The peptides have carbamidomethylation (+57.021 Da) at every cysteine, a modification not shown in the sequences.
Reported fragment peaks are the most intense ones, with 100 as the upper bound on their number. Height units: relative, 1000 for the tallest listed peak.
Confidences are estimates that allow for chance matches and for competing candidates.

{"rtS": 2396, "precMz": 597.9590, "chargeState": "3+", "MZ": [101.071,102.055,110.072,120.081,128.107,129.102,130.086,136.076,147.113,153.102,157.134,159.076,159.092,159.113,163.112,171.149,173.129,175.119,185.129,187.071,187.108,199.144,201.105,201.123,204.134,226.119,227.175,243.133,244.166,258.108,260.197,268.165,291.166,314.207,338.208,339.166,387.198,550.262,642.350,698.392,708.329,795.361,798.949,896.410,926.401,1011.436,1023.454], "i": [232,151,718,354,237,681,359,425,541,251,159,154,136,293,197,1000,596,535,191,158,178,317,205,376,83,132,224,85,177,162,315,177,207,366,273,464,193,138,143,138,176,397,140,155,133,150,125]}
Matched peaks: 101.071: immonium Q, 102.055: immonium E, 136.076: immonium Y, 159.076: a2, 175.119: y1, 187.071: b2, 387.198: y3, 550.262: y4, 708.329: y6, 795.361: y7, 926.401: y8, 1023.454: y9
Best hit: GEQELLVPMSSAYPDR
Posterior probability: 99%
Chemical formula: C77H122N20O27S | Monoisotopic mass: 1790.8509 Da | Bonds covered: 8 of 15 | From protein: Alpha-1-B glycoprotein (A1BG, F6VJR6) | Protein positions: 249-264 | Organism: Equus caballus | Precursor neutral mass: 1790.855 Da | Order not fixed by the main ion series: G1-E2, Q3-V7, S11-A12, P14-D15

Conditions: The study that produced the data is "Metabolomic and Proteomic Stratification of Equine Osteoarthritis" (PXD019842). Species sampled: Equus caballus. Recorded for this sample: material: synovial fluid; extract: native (no depletion). Peptides were generated by digestion with trypsin. The spectra were recorded on Q Exactive.